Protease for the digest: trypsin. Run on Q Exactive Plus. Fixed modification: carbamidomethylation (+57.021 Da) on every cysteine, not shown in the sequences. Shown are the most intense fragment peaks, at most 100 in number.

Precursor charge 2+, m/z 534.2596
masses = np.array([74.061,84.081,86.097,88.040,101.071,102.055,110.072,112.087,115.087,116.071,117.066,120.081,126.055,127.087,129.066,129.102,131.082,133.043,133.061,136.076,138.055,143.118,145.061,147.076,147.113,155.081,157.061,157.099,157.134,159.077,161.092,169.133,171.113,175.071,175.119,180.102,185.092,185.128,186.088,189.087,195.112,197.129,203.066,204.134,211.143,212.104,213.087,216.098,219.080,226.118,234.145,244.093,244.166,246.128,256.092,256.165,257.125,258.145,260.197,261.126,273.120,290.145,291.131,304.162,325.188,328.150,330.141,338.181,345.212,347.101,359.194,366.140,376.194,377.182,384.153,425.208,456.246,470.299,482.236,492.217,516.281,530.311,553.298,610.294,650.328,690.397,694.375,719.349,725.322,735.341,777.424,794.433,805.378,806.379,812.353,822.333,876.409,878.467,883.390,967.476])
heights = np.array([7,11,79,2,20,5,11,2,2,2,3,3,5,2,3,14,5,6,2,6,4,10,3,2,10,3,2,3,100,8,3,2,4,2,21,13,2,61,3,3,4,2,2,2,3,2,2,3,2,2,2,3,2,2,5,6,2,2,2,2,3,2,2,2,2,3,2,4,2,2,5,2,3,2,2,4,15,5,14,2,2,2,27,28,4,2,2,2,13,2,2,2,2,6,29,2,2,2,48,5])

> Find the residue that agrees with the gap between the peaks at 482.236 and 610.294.
Difference 128.058, in line with glutamine (Q) (residue mass 128.059).

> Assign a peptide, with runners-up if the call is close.
ALASDQGSYR
Estimated probability: 0.99
Next best: none

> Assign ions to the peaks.
86.097 -> Imm-L/I, 88.040 -> Imm-D, 101.071 -> Imm-Q, 112.087 -> Imm-R-17, 117.066 -> int GS-28, 131.082 -> int AS-28, 136.076 -> Imm-Y, 145.061 -> int GS, 157.134 -> a2, 159.077 -> int AS, 175.071 -> int SD-28, 175.119 -> y1, 185.128 -> b2, 186.088 -> int QG, 203.066 -> int SD, 216.098 -> int DQ-28, 244.093 -> int DQ, 256.165 -> b3, 273.120 -> int QGS, 325.188 -> b4-18, 338.181 -> y2, 482.236 -> y4, 610.294 -> y5, 725.322 -> y6, 812.353 -> y7, 883.390 -> y8

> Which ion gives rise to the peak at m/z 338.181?
At m/z 338.181: y2, corresponding to the last 2 residues (YR), charge 1+.